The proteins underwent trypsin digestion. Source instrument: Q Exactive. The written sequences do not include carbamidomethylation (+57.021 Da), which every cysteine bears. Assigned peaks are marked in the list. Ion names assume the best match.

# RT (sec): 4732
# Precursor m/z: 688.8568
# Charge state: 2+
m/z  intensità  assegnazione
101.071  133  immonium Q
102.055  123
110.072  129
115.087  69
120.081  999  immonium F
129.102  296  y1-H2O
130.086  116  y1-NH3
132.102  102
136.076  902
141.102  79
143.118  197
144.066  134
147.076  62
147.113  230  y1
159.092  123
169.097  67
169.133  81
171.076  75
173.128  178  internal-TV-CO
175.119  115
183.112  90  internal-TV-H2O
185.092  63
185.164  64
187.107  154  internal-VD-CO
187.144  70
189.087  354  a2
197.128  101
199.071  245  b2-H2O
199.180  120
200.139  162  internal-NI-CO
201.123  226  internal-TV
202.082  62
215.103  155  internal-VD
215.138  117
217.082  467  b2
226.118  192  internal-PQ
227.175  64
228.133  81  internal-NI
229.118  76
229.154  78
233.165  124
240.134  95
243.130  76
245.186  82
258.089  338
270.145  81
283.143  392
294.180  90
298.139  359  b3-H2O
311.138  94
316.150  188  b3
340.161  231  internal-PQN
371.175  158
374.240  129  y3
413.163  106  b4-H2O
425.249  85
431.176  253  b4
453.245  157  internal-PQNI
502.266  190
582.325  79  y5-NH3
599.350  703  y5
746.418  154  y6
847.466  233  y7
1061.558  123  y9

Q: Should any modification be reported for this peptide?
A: No.

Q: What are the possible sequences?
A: DTVDVTFPQNIK
Match probability: 0.99

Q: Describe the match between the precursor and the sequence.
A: Referenced to the computed m/z of 688.8564, the error is +0.5 ppm.